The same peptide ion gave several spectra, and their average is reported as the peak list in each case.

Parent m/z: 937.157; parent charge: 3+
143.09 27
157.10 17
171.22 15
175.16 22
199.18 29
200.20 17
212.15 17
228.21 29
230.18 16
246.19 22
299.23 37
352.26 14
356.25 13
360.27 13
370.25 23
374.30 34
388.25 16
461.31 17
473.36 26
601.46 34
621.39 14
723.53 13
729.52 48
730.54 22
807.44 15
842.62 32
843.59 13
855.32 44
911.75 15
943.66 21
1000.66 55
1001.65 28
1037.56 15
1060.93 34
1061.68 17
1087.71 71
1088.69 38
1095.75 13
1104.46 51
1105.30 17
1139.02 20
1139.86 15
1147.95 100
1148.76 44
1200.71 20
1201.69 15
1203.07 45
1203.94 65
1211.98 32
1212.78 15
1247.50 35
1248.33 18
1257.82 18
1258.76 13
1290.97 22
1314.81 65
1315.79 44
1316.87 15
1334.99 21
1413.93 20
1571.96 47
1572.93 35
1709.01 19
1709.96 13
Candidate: AASSAQSSGQILHGTVGGLSGTLQQVQAR [very strong]
Modified residues: none | Intensity explained: 73% | Bonds covered: 24 of 28 | Order not fixed by the main ion series: G9-I11, G14-T15
Labelled peaks: b2 143.09, y1 175.16, b3-H2O 212.15, y2-H2O 228.21, b3 230.18, y2 246.19, b4-H2O 299.23, y3-H2O or y6-H2O²⁺ 356.25, a5 360.27, b5-H2O 370.25, y3 374.30, b5 388.25, y4 473.36, y5 601.46, y6 729.52, y6 isotope 730.54, y7 842.62, y7 isotope 843.59, y17²⁺ 855.32, y18²⁺ 911.75, y8 943.66, y9 1000.66, y9 isotope 1001.65, y21²⁺ 1060.93, y10 1087.71, y10 isotope 1088.69, y22²⁺ 1104.46, y23²⁺ 1147.95, y11 1200.71, y11 isotope 1201.69, y24²⁺ 1211.98, y25²⁺ 1247.50, y12 1257.82, y12 isotope 1258.76, y26²⁺ 1290.97, y13 1314.81, y13 isotope 1315.79, y14 1413.93, y16 1571.96, y16 isotope 1572.93, y17 1709.01, y17 isotope 1709.96

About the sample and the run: Origin (species): Zea mays. Precursors were fragmented using HCD. Fragment tolerance: 0.5 m/z.